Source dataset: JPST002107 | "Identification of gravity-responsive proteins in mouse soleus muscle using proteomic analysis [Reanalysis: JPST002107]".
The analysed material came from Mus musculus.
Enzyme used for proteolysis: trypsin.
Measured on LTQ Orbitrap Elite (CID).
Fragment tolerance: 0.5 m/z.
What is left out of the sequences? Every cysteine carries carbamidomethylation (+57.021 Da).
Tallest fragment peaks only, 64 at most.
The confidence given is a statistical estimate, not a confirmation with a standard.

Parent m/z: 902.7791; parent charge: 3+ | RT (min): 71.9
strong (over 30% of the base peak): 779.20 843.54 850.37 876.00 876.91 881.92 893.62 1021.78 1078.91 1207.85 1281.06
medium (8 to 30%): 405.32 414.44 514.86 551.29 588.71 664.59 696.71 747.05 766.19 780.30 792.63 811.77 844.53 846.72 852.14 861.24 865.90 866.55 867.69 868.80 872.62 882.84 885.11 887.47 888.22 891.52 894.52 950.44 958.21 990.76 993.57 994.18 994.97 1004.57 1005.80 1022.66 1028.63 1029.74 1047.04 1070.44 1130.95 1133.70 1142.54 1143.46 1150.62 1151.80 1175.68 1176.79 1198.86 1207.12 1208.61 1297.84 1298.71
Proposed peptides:
#1 KRIEGGSSNVFSM[+15.9949]FEQTQIQEFK: high
Modified residues: oxidation on M13
Elemental formula: C118H184N32O39S
Calculated monoisotopic mass: 2705.3119 Da
Precursor mass error: +1.3 ppm
Explained intensity: 39%
Backbone bonds with an ion: 11 of 22
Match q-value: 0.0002
Explained peaks: 1078.91: b19++, 1021.78: y8, 843.54: b15++, 779.20: b14++, 893.62: y7, 1281.06: b22++, 1207.12: b21++, 551.29: y4, 1175.68: b11, 1297.84: y10, 664.59: y5, 958.21: b17++, 1022.66: y8 isotope, 1150.62: y9, 1176.79: b11 isotope, 894.52: y7 isotope, 588.71: b11++, 1028.63: b10, 1298.71: y10 isotope, 792.63: y6, 1133.70: y9-NH3 or b20-H2O++, 405.32: y3-H2O